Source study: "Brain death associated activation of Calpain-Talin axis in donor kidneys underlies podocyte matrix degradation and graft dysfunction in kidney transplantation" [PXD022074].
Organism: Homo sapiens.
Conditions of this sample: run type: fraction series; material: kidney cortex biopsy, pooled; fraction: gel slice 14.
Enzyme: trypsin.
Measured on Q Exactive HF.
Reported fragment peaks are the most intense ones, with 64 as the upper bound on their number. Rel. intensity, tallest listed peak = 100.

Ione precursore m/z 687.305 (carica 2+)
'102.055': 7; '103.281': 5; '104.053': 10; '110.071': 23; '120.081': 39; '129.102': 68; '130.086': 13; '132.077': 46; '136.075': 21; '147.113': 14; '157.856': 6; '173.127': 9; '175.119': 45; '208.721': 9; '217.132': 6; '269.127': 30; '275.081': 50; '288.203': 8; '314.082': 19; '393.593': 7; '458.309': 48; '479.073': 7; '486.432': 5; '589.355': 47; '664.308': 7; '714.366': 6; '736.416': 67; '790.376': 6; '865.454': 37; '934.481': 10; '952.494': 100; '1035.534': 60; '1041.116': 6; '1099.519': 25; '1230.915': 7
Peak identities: y_1 +R at 175.119 | y_2 +I at 288.203 | y_4 +GL at 458.309 | y_5 +M at 589.355 | y_6 +F at 736.416 | y_7 +E at 865.454 | y_8 +S at 952.494 | y_9 +M[Oxidation] at 1099.519 | b_2 +NC[Carbamidomethyl] at 275.081 | y_8-18 at 934.481 | y_9-64 at 1035.534 | immonium E at 102.055 | immonium M at 104.053 | immonium F at 120.081
Potential peptides:
1) NC[Carbamidomethyl]M[Oxidation]SEFMGLIR	99%
Chemical formula: C56H92N16O18S3 | Explained intensity: 63% | Protein: Homogentisate 1,2-dioxygenase (HGD, Q93099) | Location: 337-347 | Organism: Homo sapiens | Neutral mass: 1372.595 Da | Residues the ladder does not order: N1-C2, G8-L9